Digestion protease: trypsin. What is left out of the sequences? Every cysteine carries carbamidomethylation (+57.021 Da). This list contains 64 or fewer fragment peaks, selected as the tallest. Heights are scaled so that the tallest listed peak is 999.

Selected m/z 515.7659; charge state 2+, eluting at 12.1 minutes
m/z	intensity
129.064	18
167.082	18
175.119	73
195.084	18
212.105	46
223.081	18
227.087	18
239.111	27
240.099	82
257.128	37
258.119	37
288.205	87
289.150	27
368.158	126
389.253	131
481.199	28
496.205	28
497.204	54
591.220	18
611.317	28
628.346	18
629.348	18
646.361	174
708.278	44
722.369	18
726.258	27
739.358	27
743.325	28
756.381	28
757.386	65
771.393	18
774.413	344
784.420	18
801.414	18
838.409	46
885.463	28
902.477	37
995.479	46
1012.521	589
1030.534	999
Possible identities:
* QQQEQTLR (prob. 0.99)
Formula: C41H71N15O16
Matched intensity: 69%
Observed mass: 1029.517 Da
Matched peaks: 1030.53 is precursor, 774.41 is y(6), 646.36 is y(5), 389.25 is y(3), 368.16 is b(3)-NH3, 288.21 is y(2), 240.10 is b(2)-NH3, 175.12 is y(1), 757.39 is y(6)-NH3, 497.20 is b(4)-NH3, 838.41 is b(7)-H2O, 257.13 is b(2), 902.48 is y(7), 496.21 is b(4)-H2O, 743.33 is b(6), 756.38 is y(6)-H2O, 885.46 is y(7)-NH3, 239.11 is b(2)-H2O, 628.35 is y(5)-H2O, 629.35 is y(5)-NH3